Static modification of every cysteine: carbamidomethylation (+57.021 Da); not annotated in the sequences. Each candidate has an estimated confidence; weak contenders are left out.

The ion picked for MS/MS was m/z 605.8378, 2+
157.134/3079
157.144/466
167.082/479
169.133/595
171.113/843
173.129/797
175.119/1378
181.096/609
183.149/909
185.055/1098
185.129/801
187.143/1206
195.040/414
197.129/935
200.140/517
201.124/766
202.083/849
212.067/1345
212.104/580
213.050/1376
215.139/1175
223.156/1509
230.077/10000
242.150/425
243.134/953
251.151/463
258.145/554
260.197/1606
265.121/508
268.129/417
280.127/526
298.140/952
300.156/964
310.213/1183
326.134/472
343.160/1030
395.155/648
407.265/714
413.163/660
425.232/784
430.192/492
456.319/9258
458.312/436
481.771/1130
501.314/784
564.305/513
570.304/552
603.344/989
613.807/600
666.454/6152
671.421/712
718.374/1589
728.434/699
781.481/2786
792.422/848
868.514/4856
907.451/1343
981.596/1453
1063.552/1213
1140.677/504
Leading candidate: DNLSDPIPVLK
Confidence: confident, 99%
Chemical formula: C54H91N13O18; Calculated monoisotopic mass: 1209.6605 Da; Precursor error: +0.4 ppm; Share of listed intensity explained: 58%; Bonds covered: 6 of 10; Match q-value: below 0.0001; Species: Aquifex aeolicus; Measured neutral mass: 1209.661 Da
Fragment matches:
m/z 260.20: y(2)+ +LK
m/z 456.32: y(4)+ +PV
m/z 666.45: y(6)+ +PI
m/z 781.48: y(7)+ +D
m/z 868.51: y(8)+ +S
m/z 981.60: y(9)+ +L
m/z 230.08: b(2)+ +DN
m/z 343.16: b(3)+ +L
m/z 430.19: b(4)+ +S
m/z 212.07: b(2)-H2O+
m/z 213.05: b(2)-NH3+
m/z 326.13: b(3)-NH3+
m/z 413.16: b(4)-NH3+
m/z 202.08: a(2)+
m/z 169.13: internal PV-CO
m/z 173.13: internal LS-CO
m/z 197.13: internal PV
m/z 201.12: internal LS
m/z 310.21: internal IPV
m/z 407.27: internal PIPV

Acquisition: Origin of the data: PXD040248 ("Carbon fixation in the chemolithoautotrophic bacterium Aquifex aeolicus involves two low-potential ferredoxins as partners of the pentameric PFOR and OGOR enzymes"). Sample source (organism): Aquifex aeolicus. Experimental condition: strain: VF5; material: cells; medium: SME mineral medium with H2/CO2 and thiosulfate; time: late exponential phase; extract: soluble fraction. Enzymatic digestion was performed using trypsin. Spectra were recorded on Q Exactive using HCD fragmentation.